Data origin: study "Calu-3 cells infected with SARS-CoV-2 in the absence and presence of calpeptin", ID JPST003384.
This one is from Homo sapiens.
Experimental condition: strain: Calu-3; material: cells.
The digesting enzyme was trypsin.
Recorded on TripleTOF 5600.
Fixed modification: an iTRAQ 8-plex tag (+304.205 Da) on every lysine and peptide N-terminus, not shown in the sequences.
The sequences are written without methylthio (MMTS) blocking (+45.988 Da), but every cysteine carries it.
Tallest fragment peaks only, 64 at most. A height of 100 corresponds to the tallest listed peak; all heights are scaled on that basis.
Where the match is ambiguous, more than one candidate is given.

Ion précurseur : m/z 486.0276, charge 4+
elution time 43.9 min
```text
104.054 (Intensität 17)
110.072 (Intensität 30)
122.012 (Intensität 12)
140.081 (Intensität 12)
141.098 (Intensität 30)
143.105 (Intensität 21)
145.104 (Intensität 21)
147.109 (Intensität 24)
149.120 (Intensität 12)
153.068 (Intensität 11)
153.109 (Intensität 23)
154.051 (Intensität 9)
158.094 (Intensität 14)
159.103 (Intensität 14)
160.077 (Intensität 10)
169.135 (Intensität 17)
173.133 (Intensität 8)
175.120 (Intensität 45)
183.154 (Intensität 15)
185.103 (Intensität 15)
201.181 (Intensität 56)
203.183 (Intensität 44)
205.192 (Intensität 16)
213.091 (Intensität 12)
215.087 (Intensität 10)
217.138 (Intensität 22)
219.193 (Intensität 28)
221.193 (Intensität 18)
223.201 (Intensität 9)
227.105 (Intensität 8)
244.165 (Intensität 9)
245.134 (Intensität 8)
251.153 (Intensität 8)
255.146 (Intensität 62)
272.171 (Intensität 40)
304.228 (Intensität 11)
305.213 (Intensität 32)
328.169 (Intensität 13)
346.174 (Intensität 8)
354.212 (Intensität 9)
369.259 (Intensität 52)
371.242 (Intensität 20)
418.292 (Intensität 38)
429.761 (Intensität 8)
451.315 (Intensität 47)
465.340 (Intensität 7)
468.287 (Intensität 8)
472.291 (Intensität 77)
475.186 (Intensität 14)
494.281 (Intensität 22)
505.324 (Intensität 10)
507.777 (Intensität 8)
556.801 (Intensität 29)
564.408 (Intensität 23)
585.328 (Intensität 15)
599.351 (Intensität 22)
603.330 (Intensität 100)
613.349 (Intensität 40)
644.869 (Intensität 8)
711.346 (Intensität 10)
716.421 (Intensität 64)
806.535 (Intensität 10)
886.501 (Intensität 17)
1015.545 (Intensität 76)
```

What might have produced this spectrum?
KCEPIIMTVPR 0.99

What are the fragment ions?
175.120: y1 +R, 272.171: y2 +P, 371.242: y3 +V, 472.291: y4 +T, 603.330: y5 +M, 716.421: y6 +I, 369.259: b1^2 +K, 886.501: b2 +C, 1015.545: b3 +E, 556.801: b4^2 +P, 613.349: b5^2 +I, 158.094: y1-17, 255.146: y2-17, 354.212: y3-17, 585.328: y5-18, 217.138: int. IM-28, 227.105: int. EP, 245.134: int. IM, 104.054: imm(M), 305.213: tag ion

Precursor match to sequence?
The mass error is -3.0 ppm, as the calculated m/z is 486.0290.

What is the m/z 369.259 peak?
Identity of m/z 369.259: b1^2 - the first residue (K), charge 2+.

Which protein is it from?
Coronin-1C (CORO1C, Q9ULV4), residues 342 to 352 (shared; other genes: 1).